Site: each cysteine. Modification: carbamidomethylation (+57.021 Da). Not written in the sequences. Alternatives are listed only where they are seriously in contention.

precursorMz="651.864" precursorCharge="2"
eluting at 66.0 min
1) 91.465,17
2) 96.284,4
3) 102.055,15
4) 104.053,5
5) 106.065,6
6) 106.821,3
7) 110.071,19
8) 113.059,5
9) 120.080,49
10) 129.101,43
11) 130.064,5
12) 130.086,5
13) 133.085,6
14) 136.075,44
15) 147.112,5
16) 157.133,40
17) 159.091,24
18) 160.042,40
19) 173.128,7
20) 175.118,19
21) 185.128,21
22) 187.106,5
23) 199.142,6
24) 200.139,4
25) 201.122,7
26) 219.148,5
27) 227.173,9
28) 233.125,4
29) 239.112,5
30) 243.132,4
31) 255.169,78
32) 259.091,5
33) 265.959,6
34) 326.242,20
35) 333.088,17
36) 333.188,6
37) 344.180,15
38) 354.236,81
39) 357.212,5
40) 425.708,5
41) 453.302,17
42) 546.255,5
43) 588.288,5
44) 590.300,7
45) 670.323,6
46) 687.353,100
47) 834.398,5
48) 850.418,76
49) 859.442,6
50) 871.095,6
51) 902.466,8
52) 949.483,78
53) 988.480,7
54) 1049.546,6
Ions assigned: y1 +R 175.118, y4 +WTQ 590.300, y5 +P 687.353, y5 2+ 344.180, y6 +Y 850.418, y6 2+ 425.708, y7 +V 949.483, b2 +[Formyl]-LL 255.169, b3 +V 354.236, b4 +V 453.302, y5-NH3 670.323, a2 227.173, a3 326.242, int(VV) 199.142, Y immonium 136.075, W immonium 159.091
Call: [Formyl]-LLVVYPWTQR, fairly confident, 90%
Mods: formylation on the N-terminus
Formula: C63H95N15O15
Explained intensity: 58%
Bond coverage: 6 of 9
Neutral mass: 1301.713 Da
Order not shown by the fragments: L1-L2, W7-Q9

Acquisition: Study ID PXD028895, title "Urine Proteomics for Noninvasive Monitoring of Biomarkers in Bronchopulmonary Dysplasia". The biological source of the sample is Homo sapiens. The sample: material: urine; time: within 72 hours of birth; extract: MStern Blotting tryptic digest. The digestion used trypsin. Which instrument and fragmentation? Q Exactive and HCD.